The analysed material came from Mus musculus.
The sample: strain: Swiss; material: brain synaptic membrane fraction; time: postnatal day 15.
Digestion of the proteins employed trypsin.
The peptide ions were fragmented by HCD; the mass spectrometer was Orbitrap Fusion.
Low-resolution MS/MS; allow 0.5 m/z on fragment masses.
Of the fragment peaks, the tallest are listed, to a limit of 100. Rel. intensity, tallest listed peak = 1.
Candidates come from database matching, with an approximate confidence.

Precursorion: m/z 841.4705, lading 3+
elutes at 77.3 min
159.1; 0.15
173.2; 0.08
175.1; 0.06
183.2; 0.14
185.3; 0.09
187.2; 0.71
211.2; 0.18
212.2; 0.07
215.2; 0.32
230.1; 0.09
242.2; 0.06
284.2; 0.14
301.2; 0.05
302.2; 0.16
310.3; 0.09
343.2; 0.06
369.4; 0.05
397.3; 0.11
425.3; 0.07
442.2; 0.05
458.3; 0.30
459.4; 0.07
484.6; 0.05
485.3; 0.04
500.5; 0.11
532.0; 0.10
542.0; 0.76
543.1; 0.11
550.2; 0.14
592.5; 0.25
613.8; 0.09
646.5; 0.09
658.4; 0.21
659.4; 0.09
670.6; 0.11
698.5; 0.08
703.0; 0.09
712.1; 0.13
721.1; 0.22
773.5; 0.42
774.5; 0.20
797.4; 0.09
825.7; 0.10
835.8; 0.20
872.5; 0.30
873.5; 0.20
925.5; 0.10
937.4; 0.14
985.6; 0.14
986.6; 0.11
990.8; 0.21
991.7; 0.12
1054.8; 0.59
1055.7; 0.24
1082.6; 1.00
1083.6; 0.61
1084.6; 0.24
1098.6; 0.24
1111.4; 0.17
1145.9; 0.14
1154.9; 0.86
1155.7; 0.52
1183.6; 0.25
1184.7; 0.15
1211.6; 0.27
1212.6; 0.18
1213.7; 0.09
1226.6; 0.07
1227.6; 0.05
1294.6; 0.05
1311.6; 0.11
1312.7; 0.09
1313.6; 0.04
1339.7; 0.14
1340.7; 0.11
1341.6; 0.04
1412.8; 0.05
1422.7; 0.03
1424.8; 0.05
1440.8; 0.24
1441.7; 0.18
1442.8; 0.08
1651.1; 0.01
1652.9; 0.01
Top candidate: TISLGAGDRQVIQTPLVDSLPVSR [confident]
Modified residues: none
Formula: C109H188N32O36
Error: +1.3 ppm
Matched intensity: 73%
From protein: Myotubularin-related protein 5 (Sbf1, Q6ZPE2)
Precursor neutral mass: 2521.390 Da
Order taken from the database: T1-I2, G5-A6, G7-Q10, S19-L20, P21-S23
Peak labels: 175.1: y1; 187.2: a2; 215.2: b2; 284.2: b3-H2O; 302.2: b3; 343.2: y3-H2O; 397.3: b4-H2O; 458.3: y4; 459.4: y4 isotope; 500.5: b10++; 542.0: y10++; 592.5: y11++; 658.4: y6; 659.4: y6 isotope; 670.6: b13++; 712.1: b14-H2O++; 721.1: b14++; 773.5: y7; 774.5: y7 isotope; 835.8: precursor-H2O+++; 872.5: y8; 873.5: y8 isotope; 985.6: y9; 986.6: y9 isotope; 990.8: y18++; 1054.8: y20++; 1082.6: y10; 1083.6: y10 isotope; 1098.6: b11; 1111.4: y21++; 1154.9: y22++; 1183.6: y11; 1184.7: y11 isotope; 1211.6: b12; 1212.6: b12 isotope; 1294.6: y12-NH3; 1311.6: y12; 1312.7: y12 isotope; 1339.7: b13; 1340.7: b13 isotope; 1412.8: a14; 1422.7: b14-H2O; 1424.8: y13; 1440.8: b14; 1441.7: b14 isotope; 1651.1: b16